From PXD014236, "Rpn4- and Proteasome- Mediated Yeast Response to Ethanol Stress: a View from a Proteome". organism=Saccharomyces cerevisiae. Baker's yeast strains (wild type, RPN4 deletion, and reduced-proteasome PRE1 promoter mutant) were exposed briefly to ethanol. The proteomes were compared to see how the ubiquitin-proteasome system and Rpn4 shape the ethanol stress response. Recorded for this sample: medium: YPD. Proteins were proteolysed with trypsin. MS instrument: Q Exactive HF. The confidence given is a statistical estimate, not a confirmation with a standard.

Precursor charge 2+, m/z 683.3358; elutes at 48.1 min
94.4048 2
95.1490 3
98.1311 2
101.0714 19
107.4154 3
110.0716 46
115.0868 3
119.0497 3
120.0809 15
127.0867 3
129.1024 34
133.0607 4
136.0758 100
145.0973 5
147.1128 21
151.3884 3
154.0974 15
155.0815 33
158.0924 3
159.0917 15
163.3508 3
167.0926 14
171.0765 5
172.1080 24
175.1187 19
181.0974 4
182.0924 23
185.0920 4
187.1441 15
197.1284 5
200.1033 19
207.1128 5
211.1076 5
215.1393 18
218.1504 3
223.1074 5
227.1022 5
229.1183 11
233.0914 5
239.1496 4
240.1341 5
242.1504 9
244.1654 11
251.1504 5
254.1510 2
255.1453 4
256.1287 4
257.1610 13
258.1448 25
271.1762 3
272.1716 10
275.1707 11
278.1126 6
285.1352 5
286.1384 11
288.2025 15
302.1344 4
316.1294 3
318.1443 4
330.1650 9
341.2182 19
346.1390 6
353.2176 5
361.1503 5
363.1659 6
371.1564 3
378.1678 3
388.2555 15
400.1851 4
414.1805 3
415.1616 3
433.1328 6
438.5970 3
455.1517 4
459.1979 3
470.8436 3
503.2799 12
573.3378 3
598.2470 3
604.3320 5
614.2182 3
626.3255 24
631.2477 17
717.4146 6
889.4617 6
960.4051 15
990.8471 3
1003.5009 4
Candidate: QAYNGDLTDLQK
Match probability: 0.99
Mods: none
Chemical formula: C58H92N16O22
Monoisotopic mass: 1364.6572 Da
Explained intensity: 47%
Bonds covered: 9 of 11
Source protein: Glutamate 5-kinase (PRO1, P32264)
Residues: 270-281
Protein's organism: Saccharomyces cerevisiae
Neutral mass: 1364.657 Da
Stretches of unproven order: Q1-A2, G5-D6
Peak identities: a1 (101.0714) | y1-H2O (129.1024) | imm Y (136.0758) | y1 (147.1128) | a2 (172.1080) | b2-H2O (182.0924) | b2 (200.1033) | y2-H2O (257.1610) | y2-NH3 (258.1448) | y2 (275.1707) | GDL internal (286.1384) | DLT internal (330.1650) | b3-NH3 (346.1390) | b3 (363.1659) | y3 (388.2555) | NGDL internal (400.1851) | b4-H2O (459.1979) | y4 (503.2799) | y5 (604.3320) | b6-H2O (631.2477) | y6 (717.4146) | y8 (889.4617) | b9-H2O (960.4051) | y9 (1003.5009)